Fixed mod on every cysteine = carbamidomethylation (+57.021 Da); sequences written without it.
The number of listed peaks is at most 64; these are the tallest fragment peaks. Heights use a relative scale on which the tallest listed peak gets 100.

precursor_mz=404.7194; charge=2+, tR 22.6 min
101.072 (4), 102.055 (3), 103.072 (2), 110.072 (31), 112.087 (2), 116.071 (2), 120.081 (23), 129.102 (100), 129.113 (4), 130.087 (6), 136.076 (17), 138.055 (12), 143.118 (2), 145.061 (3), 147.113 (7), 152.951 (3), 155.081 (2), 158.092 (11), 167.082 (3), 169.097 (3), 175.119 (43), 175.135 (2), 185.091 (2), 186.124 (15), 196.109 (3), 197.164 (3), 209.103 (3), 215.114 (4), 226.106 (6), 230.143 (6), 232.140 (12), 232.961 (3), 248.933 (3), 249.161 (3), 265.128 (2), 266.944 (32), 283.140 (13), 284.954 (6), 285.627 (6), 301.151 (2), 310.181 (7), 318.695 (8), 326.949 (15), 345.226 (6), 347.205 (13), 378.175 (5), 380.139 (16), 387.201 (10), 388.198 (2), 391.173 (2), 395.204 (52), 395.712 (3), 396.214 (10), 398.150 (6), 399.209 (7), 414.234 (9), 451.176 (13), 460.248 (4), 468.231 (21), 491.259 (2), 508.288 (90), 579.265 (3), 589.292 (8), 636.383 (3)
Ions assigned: imm R-NH3 (112.09) | imm R (129.11) | imm Y (136.08) | a2 (145.06) | y1-NH3 (158.09) | y1 (175.12) | int GK (186.12) | y2-NH3 (215.11) | y2 (232.14) | b3-H2O (283.14) | b3 (301.15) | y5-NH3++ (310.18) | y5++ (318.70) | y6++ (347.21) | y3-NH3 (378.18) | y3 (395.20) | p-H2O++ (395.71) | b4 (414.23) | y4-NH3 (491.26) | y4 (508.29) | y5 (636.38)
ID: DGKLYGR 0.99
Mods: none
Chemical formula: C35H57N11O11
Theoretical neutral mass: 807.4239 Da
Share of listed intensity explained: 44%
Backbone bonds with an ion: 6 of 6
Neutral mass: 807.424 Da

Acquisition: In terms of species, the sample is from Homo sapiens. The sample: run type: fraction series; material: kidney cortex biopsy, pooled; fraction: gel slice 17. Digestion: trypsin. Spectra were acquired on Q Exactive HF.